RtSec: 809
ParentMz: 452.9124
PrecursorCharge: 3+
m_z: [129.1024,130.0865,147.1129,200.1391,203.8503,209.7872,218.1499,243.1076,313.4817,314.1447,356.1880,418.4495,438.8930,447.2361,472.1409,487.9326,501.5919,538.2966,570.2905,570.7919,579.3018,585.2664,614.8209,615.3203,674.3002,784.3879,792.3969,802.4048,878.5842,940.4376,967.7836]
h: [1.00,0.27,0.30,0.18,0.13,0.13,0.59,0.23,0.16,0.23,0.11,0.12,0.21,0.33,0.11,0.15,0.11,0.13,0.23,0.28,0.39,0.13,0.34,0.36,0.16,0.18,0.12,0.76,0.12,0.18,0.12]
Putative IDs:
1) KANQLPDRSEAK	0.90
Chemical formula: C56H97N19O20 | Calculated monoisotopic mass: 1355.7157 Da | Explained intensity: 76% | Backbone bonds with an ion: 5 of 11 | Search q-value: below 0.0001 | Species: Bacillus atrophaeus
Peak assignments:
147.1129: y1
218.1499: y2
802.4048: y7
579.3018: y10++
614.8209: y11++
200.1391: b2
570.2905: b10++
129.1024: y1-H2O
130.0865: y1-NH3
784.3879: y7-H2O
538.2966: b5-NH3
447.2361: parent-NH3+++
243.1076: internal NQ
314.1447: internal ANQ
585.2664: internal PDRSE
570.7919: b10++ isotope
615.3203: y11++ isotope

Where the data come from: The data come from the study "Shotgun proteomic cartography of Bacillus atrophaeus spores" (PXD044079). Sample species: Bacillus atrophaeus ATCC 9372. Conditions of this sample: strain: ATCC 9372; material: spores; extract: SDS-PAGE single band, trypsin digest. The digestion used trypsin. The mass spectrometer was Q Exactive HF.